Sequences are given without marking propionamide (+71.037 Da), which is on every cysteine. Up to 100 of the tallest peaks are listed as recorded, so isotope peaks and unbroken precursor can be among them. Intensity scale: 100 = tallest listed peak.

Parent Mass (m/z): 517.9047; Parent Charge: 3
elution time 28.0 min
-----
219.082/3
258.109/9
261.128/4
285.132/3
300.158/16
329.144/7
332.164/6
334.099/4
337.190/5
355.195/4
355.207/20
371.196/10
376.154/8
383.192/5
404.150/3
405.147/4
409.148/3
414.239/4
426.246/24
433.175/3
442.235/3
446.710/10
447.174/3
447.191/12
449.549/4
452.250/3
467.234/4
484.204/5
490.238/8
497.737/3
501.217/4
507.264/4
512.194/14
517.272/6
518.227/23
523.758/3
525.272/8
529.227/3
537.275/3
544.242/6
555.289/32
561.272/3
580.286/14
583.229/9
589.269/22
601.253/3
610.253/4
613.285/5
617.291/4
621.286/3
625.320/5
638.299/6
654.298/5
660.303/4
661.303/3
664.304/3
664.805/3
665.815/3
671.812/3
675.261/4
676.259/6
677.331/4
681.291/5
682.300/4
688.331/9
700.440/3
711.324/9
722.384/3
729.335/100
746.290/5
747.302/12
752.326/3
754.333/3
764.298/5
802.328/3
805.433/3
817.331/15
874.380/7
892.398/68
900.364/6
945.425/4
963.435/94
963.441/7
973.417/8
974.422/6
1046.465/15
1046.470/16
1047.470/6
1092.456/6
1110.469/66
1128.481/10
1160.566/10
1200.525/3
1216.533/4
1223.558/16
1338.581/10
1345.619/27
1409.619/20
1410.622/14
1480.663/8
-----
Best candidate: AAADLM[Oxidation]AYCEAHAK
Posterior probability: 99%
Mods: oxidation on M6; Elemental formula: C65H102N18O22S2; Theoretical neutral mass: 1550.6857 Da; Mass error: +4.2 ppm; Backbone bonds with an ion: 11 of 13; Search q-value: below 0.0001; Organism: Homo sapiens; Neutral mass: 1550.692 Da
Assignments:
- 729.335: y6
- 963.435: y8
- 892.398: y7
- 1110.469: y9
- 555.289: y5
- 1345.619: y12-CH4SO
- 426.246: y4
- 589.269: b6
- 355.207: y3
- 1409.619: y12
- 1223.558: y10
- 300.158: internal ADL
- 1046.470: y9-CH4SO
- 1410.622: y12 iso1
- 512.194: internal CEAH
- 447.191: internal ADLM[Oxidation]
- 1338.581: y11
- 258.109: internal AAD
- 711.324: y6-H2O
- 376.154: internal DLM[Oxidation]
- 1480.663: y13
- 874.380: y7-H2O
- 329.144: b4
- 332.164: internal LM[Oxidation]A
- 1092.456: y9-H2O
- 1047.470: y9-CH4SO iso1
- 261.128: internal LM[Oxidation]
- 945.425: y8-H2O
- 660.303: b7
- 442.235: b5
- 537.275: y5-H2O
- 661.303: b7 iso1
- 561.272: a6

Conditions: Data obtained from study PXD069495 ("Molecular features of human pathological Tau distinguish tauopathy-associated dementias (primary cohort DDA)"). Sample species: Homo sapiens. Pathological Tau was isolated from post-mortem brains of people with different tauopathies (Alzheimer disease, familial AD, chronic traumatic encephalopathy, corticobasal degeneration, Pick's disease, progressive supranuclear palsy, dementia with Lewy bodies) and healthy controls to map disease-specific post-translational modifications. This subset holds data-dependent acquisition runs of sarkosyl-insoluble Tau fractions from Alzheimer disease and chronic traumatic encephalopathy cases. The sample: material: cerebral cortex; clinical group: chronic traumatic encephalopathy; extract: sarkosyl-insoluble fraction. Digestion: trypsin. Spectra from timsTOF Pro.